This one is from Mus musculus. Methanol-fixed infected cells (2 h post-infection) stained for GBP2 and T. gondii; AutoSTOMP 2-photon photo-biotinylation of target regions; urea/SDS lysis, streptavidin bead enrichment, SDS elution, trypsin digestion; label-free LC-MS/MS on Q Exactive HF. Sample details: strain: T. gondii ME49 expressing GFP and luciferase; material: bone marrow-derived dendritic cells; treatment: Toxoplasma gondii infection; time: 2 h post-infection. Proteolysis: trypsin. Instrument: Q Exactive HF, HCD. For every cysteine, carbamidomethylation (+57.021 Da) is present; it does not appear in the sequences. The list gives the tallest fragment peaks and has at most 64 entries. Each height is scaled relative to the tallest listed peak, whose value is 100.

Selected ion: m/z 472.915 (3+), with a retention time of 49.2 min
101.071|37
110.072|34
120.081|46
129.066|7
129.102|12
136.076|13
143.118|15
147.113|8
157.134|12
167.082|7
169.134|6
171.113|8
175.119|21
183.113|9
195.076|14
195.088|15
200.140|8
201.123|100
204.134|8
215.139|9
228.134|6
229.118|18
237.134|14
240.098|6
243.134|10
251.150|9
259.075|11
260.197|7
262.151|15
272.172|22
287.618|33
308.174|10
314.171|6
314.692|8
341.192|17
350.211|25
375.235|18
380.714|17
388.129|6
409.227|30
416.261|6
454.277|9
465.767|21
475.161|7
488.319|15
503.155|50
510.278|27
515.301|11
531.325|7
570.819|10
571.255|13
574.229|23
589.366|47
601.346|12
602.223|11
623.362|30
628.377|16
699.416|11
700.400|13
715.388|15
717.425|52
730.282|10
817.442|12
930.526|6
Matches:
1. QM(+15.99)LEALNFLHGK (confidence 0.99)
Modified residues: oxidation on M2
Molecular formula: C63H101N17O18S
Intensity explained: 20%
Protein's organism: Mus musculus
Order not shown by the fragments: Q1-L6
Peak labels: 147.113 y1, 204.134 y2, 341.192 y3, 454.277 y4, 601.346 y5, 715.388 y6, 129.102 y1-H2O, 259.075 b2-NH3, 571.255 b5-H2O, 101.071 a1, 110.072 imm. H, 120.081 imm. F